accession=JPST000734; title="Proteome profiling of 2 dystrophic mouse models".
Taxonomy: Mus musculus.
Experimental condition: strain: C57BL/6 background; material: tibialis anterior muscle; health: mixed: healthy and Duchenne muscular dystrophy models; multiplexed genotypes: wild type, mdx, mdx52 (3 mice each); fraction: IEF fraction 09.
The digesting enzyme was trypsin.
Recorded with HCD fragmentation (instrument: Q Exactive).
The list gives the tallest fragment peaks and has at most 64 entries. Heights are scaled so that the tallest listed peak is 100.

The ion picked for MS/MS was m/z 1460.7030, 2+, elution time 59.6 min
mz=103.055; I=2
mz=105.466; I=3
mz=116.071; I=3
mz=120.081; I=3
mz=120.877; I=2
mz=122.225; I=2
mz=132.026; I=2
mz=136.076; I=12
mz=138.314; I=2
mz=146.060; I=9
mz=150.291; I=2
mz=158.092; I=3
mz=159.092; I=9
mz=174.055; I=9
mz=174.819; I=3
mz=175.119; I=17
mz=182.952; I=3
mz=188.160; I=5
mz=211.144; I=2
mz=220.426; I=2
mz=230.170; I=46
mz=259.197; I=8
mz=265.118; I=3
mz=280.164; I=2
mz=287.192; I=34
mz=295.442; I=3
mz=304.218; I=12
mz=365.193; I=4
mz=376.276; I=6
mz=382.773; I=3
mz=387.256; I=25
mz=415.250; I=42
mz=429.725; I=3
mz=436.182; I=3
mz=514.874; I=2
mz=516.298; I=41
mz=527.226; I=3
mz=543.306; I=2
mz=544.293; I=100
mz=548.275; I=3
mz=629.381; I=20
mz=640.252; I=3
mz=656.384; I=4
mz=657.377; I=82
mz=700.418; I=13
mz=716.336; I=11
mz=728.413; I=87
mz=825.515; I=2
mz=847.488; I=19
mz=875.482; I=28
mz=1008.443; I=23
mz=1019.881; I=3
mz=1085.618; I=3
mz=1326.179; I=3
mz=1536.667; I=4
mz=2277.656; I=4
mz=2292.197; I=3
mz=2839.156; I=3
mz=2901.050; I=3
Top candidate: [TMT6plex]-GQELAFPLSPDWQVDYESYTW[Trp->Kynurenin]R (90%)
Modified residues: a TMT 6/10/11-plex tag on the N-terminus and oxidation to kynurenine on W21
Share of listed intensity explained: 85%
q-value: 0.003
Observed mass: 2919.391 Da
Ion assignments:
544.293 b3
728.413 b5
657.377 b4
230.170 tag ion
415.250 b2
516.298 a3
287.192 b1
875.482 b6
387.256 a2
1008.443 y7
629.381 a4
847.488 a6
175.119 y1
700.418 a5
136.076 immonium Y
716.336 y5
159.092 immonium W
259.197 a1
365.193 y2
1536.667 y11
1085.618 b8
120.081 immonium F
527.226 internal PDWQ
158.092 y1-NH3
265.118 internal YT
211.144 internal PL